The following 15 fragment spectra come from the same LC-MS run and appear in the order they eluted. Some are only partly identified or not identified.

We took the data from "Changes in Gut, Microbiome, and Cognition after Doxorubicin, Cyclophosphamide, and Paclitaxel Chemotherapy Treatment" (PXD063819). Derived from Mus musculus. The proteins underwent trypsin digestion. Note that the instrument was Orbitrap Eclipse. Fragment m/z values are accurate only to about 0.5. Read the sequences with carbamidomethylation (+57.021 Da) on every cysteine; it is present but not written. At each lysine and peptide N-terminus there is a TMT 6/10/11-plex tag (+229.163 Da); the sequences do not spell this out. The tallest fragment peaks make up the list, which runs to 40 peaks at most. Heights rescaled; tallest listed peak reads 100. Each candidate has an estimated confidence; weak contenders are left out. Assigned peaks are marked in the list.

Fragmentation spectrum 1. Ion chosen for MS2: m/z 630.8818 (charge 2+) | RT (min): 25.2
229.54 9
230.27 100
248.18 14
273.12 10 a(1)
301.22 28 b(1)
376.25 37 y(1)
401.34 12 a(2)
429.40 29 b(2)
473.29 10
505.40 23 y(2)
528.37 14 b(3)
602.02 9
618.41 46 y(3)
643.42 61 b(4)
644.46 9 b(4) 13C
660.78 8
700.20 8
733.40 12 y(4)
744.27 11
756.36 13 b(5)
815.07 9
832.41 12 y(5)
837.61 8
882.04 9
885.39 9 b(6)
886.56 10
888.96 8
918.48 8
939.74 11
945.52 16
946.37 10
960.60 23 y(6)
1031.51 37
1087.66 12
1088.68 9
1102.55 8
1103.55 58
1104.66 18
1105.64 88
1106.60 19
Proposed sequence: AQVDLEK (very high, 99%)
Formula: C50[13C]8H99N11[15N]2O17

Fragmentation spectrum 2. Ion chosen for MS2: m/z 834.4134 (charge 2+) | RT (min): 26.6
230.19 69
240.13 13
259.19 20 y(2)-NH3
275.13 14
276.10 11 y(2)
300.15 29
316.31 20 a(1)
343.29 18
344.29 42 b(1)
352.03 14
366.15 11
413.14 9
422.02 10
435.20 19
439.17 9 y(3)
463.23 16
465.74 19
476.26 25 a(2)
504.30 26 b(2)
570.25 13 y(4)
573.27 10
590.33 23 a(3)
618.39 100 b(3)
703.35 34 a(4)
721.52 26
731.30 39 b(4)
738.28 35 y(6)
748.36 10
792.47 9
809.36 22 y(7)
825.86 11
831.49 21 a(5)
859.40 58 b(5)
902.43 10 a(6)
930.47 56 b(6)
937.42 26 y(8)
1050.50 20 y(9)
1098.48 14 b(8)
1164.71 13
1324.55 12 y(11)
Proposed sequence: NCNIQAPAMYTR (very high, 99%)
Formula: C67[13C]4H115N20[15N]O21S2

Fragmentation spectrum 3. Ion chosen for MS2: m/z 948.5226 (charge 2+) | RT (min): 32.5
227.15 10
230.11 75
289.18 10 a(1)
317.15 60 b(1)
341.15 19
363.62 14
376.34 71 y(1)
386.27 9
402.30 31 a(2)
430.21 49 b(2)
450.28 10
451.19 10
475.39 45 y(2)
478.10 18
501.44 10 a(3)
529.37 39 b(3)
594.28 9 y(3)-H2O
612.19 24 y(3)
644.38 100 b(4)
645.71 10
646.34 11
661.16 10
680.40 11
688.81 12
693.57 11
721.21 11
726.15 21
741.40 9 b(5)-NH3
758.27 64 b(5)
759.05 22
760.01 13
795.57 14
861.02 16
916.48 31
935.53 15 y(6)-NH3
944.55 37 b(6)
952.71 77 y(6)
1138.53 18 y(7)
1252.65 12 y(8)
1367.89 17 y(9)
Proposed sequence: SIVDNWPENHVK (very high, 99%)
Formula: C80[13C]8H136N20[15N]2O24

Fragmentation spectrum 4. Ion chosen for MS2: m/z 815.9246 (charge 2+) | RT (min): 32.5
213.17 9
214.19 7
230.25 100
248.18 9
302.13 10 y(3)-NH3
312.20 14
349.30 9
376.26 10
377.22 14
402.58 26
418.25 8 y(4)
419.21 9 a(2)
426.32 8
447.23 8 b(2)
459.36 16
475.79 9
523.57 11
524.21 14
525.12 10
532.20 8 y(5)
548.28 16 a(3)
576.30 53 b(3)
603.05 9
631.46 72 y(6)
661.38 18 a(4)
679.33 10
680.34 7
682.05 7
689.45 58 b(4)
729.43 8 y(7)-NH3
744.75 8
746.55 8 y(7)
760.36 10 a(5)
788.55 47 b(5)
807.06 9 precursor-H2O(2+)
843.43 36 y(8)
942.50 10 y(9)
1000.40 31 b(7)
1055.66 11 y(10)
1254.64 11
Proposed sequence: GCEIVPDVNVSGR (very high, 99%)
Formula: C65[13C]4H116N19[15N]O23S

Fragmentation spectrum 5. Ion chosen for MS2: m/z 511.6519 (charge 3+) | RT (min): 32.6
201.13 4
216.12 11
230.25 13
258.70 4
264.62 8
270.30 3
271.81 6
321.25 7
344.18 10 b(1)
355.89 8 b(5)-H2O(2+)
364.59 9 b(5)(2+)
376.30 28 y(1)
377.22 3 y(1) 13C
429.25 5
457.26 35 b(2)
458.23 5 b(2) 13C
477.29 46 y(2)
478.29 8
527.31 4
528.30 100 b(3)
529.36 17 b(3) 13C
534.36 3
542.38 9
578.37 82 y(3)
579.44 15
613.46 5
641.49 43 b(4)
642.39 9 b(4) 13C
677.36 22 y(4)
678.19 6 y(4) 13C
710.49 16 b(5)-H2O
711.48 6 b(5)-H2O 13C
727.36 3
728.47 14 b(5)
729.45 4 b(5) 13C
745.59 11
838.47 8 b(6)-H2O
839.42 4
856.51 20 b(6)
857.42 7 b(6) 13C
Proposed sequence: NLAISQVTTK (very high, 99%)
Formula: C62[13C]8H123N15[15N]2O20

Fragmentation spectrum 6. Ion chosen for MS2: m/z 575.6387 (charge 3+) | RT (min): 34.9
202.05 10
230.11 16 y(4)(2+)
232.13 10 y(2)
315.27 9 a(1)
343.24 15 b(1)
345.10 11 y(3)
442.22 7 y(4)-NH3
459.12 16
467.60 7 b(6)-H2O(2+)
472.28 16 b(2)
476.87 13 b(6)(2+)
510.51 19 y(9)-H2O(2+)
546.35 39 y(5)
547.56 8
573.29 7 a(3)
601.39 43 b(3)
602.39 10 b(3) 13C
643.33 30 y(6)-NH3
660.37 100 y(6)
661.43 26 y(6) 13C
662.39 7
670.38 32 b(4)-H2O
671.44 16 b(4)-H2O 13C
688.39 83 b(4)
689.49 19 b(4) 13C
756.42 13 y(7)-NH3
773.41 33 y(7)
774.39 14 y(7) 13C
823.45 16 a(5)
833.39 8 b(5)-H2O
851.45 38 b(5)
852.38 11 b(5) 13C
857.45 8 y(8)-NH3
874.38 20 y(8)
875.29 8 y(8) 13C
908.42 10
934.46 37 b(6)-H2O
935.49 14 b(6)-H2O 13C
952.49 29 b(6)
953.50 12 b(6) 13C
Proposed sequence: IEESYTLNSNLGR (very high, 99%)
Formula: C71[13C]4H122N19[15N]O26

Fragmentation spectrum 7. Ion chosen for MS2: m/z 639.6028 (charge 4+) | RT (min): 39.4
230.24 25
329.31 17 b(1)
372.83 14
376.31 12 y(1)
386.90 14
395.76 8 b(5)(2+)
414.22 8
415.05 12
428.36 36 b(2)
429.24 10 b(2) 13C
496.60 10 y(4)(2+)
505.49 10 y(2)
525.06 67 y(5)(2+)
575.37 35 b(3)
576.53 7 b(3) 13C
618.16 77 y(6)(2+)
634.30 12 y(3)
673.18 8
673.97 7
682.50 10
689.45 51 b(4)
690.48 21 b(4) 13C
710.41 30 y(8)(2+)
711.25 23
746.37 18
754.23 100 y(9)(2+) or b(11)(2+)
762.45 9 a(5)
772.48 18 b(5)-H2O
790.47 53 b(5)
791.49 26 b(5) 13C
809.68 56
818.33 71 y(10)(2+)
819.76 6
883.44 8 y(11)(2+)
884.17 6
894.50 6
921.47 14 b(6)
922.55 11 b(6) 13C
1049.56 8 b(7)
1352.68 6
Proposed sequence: VVFNTMQSGQWGKEEK (very high, 99%)
Formula: C106[13C]12H186N25[15N]3O32S

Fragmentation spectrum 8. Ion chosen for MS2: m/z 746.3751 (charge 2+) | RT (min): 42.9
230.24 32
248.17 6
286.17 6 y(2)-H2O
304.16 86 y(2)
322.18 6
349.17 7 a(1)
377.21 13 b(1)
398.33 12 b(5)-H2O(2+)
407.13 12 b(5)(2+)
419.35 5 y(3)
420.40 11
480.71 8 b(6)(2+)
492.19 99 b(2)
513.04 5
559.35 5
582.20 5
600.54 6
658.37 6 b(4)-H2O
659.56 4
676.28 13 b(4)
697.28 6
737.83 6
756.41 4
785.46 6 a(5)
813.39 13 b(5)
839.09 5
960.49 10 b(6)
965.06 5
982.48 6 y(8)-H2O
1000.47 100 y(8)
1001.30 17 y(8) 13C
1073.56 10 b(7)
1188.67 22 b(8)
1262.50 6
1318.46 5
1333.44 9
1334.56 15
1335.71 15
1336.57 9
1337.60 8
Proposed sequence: FDPSHFLDER (very high, 99%)
Formula: C65[13C]4H99N16[15N]O20

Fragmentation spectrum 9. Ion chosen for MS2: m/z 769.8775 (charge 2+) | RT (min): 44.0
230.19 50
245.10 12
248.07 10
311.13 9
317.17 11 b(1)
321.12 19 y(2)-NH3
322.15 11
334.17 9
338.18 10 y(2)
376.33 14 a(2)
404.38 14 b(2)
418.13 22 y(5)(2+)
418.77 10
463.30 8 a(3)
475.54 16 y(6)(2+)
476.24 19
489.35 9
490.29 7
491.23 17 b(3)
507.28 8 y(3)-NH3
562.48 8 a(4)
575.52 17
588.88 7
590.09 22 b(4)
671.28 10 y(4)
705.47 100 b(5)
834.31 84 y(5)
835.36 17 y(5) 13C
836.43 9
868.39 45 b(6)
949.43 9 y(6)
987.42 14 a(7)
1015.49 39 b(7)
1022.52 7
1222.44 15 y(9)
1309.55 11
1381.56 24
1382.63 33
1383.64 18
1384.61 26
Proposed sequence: SSSVDYFWYR (very high, 99%)
Formula: C70[13C]4H100N15[15N]O20

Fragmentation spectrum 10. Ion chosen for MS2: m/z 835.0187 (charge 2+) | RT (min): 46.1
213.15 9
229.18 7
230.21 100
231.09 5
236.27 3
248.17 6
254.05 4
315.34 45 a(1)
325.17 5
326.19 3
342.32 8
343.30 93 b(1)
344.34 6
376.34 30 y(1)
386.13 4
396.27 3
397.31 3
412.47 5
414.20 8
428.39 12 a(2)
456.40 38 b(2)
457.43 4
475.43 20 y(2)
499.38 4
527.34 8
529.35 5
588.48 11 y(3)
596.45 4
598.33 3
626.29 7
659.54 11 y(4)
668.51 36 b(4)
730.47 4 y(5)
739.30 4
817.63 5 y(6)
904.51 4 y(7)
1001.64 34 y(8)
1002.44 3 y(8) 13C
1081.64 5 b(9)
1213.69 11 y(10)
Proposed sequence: LLPDPSSAALVK (very high, 99%)
Formula: C71[13C]8H135N15[15N]2O21

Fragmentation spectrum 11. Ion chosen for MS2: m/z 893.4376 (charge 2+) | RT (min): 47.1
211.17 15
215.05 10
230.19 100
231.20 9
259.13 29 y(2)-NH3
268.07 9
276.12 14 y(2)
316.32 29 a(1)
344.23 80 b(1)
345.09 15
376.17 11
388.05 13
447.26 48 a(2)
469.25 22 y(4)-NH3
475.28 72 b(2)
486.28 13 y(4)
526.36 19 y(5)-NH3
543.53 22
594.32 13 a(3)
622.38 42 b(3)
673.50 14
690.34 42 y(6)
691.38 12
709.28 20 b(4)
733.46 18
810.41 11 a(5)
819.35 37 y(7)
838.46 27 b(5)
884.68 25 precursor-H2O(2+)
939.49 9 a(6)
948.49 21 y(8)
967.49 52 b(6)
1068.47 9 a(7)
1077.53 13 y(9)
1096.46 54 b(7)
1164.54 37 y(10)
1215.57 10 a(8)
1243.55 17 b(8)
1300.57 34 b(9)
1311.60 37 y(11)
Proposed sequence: NMFSEEEFGPLTR (very high, 99%)
Formula: C76[13C]4H121N18[15N]O25S

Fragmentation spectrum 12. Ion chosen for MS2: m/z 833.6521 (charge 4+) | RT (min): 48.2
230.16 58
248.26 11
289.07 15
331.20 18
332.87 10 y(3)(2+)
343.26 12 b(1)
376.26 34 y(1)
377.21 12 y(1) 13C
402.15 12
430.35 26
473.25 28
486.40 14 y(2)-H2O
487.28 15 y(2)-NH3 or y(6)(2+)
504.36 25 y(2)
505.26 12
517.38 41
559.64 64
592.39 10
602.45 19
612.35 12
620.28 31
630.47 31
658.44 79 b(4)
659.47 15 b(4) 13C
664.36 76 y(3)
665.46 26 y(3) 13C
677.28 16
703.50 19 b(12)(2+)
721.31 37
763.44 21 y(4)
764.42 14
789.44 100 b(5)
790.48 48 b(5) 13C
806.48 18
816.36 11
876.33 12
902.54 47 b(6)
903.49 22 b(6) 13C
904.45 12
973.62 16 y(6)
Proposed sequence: ITDVMICAGASGVSSCM(ox)GDSGGPLVCQK (high, 90%)
Formula: C130[13C]8H233N35[15N]2O47S5

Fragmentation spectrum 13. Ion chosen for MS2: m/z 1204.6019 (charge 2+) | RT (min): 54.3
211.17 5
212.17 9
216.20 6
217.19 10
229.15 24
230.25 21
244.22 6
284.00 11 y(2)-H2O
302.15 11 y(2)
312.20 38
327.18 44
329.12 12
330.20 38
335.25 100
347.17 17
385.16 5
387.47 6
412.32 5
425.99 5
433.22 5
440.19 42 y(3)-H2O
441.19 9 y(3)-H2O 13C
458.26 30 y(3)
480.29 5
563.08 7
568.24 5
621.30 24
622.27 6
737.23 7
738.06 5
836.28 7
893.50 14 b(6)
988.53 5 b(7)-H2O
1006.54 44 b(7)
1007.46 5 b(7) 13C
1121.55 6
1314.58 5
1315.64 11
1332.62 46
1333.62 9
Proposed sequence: SCVGLM(ox)LEAISYFSFRPW (low, 60%)

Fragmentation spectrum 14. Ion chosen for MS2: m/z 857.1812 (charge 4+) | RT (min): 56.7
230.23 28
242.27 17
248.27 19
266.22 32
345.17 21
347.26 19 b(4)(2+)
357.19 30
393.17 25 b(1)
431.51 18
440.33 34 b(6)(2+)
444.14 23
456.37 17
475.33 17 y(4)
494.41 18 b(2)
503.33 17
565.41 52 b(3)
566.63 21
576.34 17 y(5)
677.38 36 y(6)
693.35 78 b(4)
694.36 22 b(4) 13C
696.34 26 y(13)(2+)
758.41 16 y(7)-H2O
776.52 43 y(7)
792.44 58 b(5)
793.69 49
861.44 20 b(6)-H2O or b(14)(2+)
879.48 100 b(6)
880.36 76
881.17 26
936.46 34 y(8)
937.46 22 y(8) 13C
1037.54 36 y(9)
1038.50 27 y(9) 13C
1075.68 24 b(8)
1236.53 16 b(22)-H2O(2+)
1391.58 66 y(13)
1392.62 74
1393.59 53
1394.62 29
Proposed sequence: YTAQVSPVCLASTNEALPSGLTCVTTGWGR (high, 90%)
Formula: C145[13C]4H238N39[15N]O48S2

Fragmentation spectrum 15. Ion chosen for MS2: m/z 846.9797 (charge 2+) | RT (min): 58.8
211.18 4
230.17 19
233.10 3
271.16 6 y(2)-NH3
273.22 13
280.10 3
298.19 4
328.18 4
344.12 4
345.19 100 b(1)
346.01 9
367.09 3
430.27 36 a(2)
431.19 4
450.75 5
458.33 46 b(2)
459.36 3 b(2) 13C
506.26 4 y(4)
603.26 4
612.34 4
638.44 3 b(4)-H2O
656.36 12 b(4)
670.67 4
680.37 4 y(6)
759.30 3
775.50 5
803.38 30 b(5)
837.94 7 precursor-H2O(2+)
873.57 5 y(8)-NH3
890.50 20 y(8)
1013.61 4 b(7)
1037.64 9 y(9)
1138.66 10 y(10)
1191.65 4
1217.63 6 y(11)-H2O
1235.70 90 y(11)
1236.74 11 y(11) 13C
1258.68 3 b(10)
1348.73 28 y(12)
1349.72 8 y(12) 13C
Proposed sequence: DIPTFPLSSAFIR (very high, 99%)
Formula: C77[13C]4H126N17[15N]O21